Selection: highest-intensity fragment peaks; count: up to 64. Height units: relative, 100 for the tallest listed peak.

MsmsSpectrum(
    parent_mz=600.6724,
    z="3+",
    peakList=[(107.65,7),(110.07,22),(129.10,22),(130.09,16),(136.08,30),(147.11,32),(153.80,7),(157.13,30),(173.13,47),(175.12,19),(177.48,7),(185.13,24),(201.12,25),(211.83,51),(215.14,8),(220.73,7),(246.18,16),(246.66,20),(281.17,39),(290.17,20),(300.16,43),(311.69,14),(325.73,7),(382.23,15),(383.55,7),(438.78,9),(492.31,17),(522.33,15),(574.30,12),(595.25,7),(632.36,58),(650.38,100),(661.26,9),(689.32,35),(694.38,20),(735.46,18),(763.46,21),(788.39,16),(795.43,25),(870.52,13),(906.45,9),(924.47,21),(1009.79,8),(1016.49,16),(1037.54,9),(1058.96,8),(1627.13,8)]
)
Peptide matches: {"RVVHSALLETGDYLVK": "confident, 99%"}
Modified residues: none
Elemental formula: C81H134N22O24
Theoretical neutral mass: 1798.9941 Da
Share of listed intensity explained: 61%
Bond coverage: 10 of 15
Source protein: Mannitol-1-phosphate 5-dehydrogenase (mtlD, P42957)
Organism: Bacillus subtilis
Neutral mass: 1798.995 Da
Stretches of unproven order: R1-H4, G11-D12, Y13-L14
Peak assignments: 110.07 (imm(H)) | 129.10 (y1-H2O) | 130.09 (y1-NH3) | 136.08 (imm(Y)) | 147.11 (y1) | 157.13 (int(AL-CO)) | 185.13 (int(AL)) | 246.18 (y2) | 246.66 (b4(2+)) | 281.17 (b5-H2O(2+)) | 290.17 (b5(2+)) | 382.23 (b7(2+)) | 438.78 (b8(2+)) | 492.31 (b4) | 522.33 (y4) | 632.36 (b6-H2O) | 650.38 (b6) | 694.38 (y6) | 735.46 (a7) | 763.46 (b7) | 795.43 (y7) | 906.45 (y8-H2O) | 924.47 (y8) | 1037.54 (y9)

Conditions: In terms of species, the sample is from Bacillus subtilis subsp. subtilis str. 168. Conditions of this sample: strain: 168. Enzyme: trypsin. Source instrument: Q Exactive.